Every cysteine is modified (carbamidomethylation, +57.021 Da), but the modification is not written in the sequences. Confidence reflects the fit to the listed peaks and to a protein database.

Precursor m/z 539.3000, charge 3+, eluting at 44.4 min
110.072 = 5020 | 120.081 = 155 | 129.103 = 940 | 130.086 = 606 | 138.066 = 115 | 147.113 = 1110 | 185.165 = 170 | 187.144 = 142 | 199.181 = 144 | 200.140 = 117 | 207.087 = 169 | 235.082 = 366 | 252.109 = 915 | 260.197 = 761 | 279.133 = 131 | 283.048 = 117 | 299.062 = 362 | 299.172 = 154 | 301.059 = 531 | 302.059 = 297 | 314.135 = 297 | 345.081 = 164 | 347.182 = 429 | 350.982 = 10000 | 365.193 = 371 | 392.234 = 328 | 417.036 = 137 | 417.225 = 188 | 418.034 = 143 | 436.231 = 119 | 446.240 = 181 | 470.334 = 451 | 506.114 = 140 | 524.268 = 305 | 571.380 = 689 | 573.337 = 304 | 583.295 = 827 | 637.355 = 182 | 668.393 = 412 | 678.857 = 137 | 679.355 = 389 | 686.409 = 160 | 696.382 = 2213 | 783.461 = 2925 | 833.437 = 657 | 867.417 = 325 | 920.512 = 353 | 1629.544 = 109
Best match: HNIAFIHPDTPIIK (90%)
Mods: none
Chemical formula: C76H118N20O19
Calculated monoisotopic mass: 1614.8882 Da
Precursor error: -6.2 ppm
Share of listed intensity explained: 62%
Backbone bonds with an ion: 12 of 13
Order not shown by the fragments: H1-N2
Annotated peaks:
imm. H	110.072
imm. F	120.081
y1-H2O	129.103
y1-NH3	130.086
y1	147.113
y3^2+	187.144
b2-NH3	235.082
b2	252.109
y2	260.197
NIA internal	299.172
PDT internal	314.135
b3-H2O	347.182
b3	365.193
y7^2+	392.234
b7^2+	417.225
b4	436.231
NIAF internal	446.240
y4	470.334
PDTPI internal	524.268
y5	571.380
b5	583.295
PDTPII internal	637.355
y6-H2O	668.393
b12^2+	678.857
b6-NH3	679.355
y6	686.409
b6	696.382
y7	783.461
b7	833.437
y8	920.512

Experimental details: Organism of origin: Homo sapiens. The spectra were recorded with HCD fragmentation.